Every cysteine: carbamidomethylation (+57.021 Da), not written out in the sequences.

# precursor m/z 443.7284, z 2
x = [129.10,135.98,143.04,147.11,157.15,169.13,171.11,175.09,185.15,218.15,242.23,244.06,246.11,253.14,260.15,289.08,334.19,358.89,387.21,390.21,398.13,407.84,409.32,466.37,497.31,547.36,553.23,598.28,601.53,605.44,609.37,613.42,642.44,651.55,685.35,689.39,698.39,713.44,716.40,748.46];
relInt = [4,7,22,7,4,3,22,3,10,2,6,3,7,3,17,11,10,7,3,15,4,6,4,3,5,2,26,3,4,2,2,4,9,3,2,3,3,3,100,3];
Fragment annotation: 716.40 [y_5]; 553.23 [y_4]; 143.04 [a_2]; 171.11 [b_2]; 390.21 [y_3]; 289.08 [y_2]; 334.19 [b_3]; 135.98 [Y immonium]; 497.31 [b_4]; 157.15 [y_1-H2O]; 698.39 [y_5-H2O]; 175.09 [y_1]; 598.28 [b_5]
Interpretation: AVYYTNR
Assignment confidence: 0.99
Modified residues: none; Molecular formula: C40H59N11O12; Calculated mass: 885.4345 Da; Precursor mass error: +8.8 ppm; Bonds covered: 5 of 6; Order not fixed by the main ion series: A1-V2

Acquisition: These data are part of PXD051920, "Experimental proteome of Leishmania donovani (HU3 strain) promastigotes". The sample was taken from Leishmania donovani. Recorded for this sample: strain: HU3; material: promastigote cells; time: mid-logarithmic growth phase; medium: RPMI with 10% fetal bovine serum and hemin. Cleaved with trypsin. What were the spectra measured on? LTQ Orbitrap Velos. MS2 resolution: low (0.5 m/z tolerance).